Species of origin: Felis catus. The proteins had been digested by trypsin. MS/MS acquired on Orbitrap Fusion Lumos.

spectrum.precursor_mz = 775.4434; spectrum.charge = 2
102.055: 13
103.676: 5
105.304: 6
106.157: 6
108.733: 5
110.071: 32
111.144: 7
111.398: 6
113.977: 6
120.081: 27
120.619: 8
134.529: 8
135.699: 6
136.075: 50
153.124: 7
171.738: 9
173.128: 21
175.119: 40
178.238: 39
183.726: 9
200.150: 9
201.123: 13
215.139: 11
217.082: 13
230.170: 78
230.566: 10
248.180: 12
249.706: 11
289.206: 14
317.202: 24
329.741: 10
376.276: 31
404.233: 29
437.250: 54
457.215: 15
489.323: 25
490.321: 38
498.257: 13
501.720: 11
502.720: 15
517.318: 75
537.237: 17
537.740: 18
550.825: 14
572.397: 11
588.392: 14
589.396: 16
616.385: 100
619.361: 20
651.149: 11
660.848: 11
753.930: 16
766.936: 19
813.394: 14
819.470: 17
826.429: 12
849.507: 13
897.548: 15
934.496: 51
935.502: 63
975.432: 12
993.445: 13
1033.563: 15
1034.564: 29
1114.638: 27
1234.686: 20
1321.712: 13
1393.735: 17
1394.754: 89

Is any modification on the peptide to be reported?
Yes, the peptide carries a TMT 6/10/11-plex tag on the N-terminus.

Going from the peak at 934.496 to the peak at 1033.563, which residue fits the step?
The difference is 99.067, which corresponds to valine (V), residue mass 99.068.

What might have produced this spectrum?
{"[TMT6plex]-SSLVPALTDYVR": "99%"}

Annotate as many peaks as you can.
136.075 immonium Y; 175.119 y1; 230.170 whole tag; 289.206 a1; 317.202 b1; 404.233 b2; 437.250 y3; 489.323 a3; 498.257 internal PALTD; 517.318 b3; 588.392 a4; 616.385 b4; 934.496 y8; 1033.563 y9

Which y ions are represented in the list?
y1, y3, y8 and y9.

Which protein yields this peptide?
CutA divalent cation tolerance homolog (CUTA, A0ABI8AFD8), residues 133 to 144.

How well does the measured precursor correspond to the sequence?
We calculate m/z 775.4430, so the error is +0.5 ppm.

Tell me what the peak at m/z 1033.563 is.
Ion y9 is the peak at m/z 1033.563: the last 9 residues (VPALTDYVR), charge 1+.